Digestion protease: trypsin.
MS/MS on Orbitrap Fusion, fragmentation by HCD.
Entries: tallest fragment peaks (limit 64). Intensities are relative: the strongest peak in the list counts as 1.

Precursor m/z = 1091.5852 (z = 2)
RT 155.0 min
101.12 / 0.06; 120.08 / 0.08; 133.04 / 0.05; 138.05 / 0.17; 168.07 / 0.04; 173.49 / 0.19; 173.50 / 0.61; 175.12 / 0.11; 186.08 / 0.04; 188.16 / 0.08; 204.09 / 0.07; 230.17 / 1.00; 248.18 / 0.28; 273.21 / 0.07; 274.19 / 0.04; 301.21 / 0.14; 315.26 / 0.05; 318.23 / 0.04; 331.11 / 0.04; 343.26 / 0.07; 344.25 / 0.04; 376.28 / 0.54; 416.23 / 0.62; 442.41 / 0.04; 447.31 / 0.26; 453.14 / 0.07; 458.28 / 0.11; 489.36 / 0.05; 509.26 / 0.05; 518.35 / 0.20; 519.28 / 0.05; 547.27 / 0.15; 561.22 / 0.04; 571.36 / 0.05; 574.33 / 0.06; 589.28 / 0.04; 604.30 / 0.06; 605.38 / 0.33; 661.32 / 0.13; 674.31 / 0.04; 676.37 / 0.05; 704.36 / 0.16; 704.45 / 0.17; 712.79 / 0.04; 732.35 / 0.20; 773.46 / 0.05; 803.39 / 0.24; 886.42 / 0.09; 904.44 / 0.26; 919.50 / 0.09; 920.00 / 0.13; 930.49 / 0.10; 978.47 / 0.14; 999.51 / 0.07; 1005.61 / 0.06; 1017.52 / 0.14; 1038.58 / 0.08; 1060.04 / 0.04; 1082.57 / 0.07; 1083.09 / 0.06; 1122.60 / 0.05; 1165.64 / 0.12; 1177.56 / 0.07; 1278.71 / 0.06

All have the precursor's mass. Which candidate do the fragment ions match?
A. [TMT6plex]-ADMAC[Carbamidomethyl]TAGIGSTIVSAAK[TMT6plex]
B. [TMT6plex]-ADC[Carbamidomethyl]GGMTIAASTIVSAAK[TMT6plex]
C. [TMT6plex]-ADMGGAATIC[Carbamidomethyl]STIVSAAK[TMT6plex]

C, sequence [TMT6plex]-ADMGGAATIC[Carbamidomethyl]STIVSAAK[TMT6plex]. For the b and y ions, the match counts are 10 for A, 9 for B and 17 for C.

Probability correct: 0.99
Peak assignments:
ion	m/z
Imm-C(cam)	133.04
tag ion	230.17
a1	273.21
b1	301.21
y1	376.28
b2	416.23
y2	447.31
y3	518.35
a3	519.28
b3	547.27
b4	604.30
y4	605.38
b5	661.32
a6	704.36
y5	704.45
b6	732.35
b7	803.39
b8-H2O	886.42
b8	904.44
b9-H2O	999.51
y8	1005.61
b9	1017.52
y9	1165.64
b10	1177.56